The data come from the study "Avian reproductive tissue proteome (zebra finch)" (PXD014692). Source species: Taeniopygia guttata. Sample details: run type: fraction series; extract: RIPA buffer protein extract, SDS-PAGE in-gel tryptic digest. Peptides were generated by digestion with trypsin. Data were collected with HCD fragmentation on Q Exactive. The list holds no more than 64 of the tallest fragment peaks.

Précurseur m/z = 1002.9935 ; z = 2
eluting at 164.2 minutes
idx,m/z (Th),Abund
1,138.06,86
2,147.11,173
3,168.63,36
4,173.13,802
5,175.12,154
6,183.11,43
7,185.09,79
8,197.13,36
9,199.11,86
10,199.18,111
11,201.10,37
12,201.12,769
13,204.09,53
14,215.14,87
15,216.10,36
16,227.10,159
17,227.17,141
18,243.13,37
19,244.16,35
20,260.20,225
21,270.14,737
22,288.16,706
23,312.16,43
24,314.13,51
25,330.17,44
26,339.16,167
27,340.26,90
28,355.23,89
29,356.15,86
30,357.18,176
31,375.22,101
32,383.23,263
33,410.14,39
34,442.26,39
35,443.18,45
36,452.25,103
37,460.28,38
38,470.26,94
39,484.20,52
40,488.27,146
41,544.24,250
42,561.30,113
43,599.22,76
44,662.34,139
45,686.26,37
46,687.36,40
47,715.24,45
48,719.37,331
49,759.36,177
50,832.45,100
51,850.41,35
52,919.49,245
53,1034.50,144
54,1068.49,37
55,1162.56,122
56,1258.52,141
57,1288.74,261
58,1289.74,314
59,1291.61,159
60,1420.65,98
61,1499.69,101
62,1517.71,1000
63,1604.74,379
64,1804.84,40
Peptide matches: {"SISLSPEEQDSLGTWDLK": "firm"}
PTMs: none
Formula: C87H137N21O33
Theoretical neutral mass: 2003.9688 Da
Explained intensity: 73%
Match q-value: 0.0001
From protein: Phosphatidylethanolamine binding protein 4 (PEBP4, A0A674H8G1)
Residues: 194-211
Species: Taeniopygia guttata
Precursor neutral mass: 2003.972 Da
Order taken from the database: S1-I2, G13-T14
Peak identities:
y1 147.11
a2 173.13
b2-H2O 183.11
internal-SP 185.09
internal-PE-CO 199.11
b2 201.12
internal-PE 227.10
y2 260.20
b3-H2O 270.14
b3 288.16
internal-SPE 314.13
internal-PEE 356.15
y3 375.22
b4-H2O 383.23
internal-SPEE 443.18
a5 460.28
b5-H2O 470.26
internal-PEEQ 484.20
b5 488.27
y4 561.30
internal-PEEQDS 686.26
y6 719.37
y13(2+) 759.36
y7 832.45
y15-H2O(2+) 850.41
y8 919.49
y9 1034.50
b10-H2O 1068.49
y10 1162.56
y11 1291.61
y12 1420.65
y13-H2O 1499.69
y13 1517.71
y14 1604.74
y16 1804.84